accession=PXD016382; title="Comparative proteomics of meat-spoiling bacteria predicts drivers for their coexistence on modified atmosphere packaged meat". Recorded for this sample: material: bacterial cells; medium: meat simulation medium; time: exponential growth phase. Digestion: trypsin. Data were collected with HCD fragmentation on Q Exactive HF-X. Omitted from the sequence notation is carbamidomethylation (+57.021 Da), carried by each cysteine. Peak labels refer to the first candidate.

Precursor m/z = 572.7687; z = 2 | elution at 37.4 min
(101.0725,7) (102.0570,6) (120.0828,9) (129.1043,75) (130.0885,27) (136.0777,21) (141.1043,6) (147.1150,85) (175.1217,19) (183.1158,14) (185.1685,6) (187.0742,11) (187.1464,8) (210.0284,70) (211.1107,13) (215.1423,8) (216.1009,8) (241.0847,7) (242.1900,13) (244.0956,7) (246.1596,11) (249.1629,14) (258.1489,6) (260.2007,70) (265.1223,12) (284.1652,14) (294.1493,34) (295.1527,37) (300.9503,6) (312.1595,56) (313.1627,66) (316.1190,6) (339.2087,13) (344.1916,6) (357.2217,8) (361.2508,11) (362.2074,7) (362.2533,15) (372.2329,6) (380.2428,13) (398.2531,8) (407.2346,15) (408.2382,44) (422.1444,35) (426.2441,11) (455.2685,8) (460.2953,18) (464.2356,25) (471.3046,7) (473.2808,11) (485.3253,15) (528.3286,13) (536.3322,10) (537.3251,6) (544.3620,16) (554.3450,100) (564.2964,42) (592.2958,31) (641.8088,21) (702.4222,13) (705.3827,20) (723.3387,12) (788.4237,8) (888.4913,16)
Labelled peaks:
101.0725	Q immonium
102.0570	a1
136.0777	Y immonium
175.1217	y1
246.1596	y2
265.1223	a2
344.1916	y6-H2O 2+
422.1444	b3-H2O
464.2356	y4
592.2958	y5
705.3827	y6
788.4237	y7-CH4SO
ID: EYM[+15.9949]IQSMAR, 90%
PTMs: oxidation on M3 | Formula: C47H77N13O16S2 | Theoretical neutral mass: 1143.5053 Da | Explained intensity: 15% | Backbone bonds with an ion: 5 of 8 | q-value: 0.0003 | Protein: Queuine tRNA-ribosyltransferase (tgt, A0A1D2LQ71) | Position in protein: 159-167 | Organism: Brochothrix thermosphacta | Residues the ladder does not order: E1-M3, S6-M7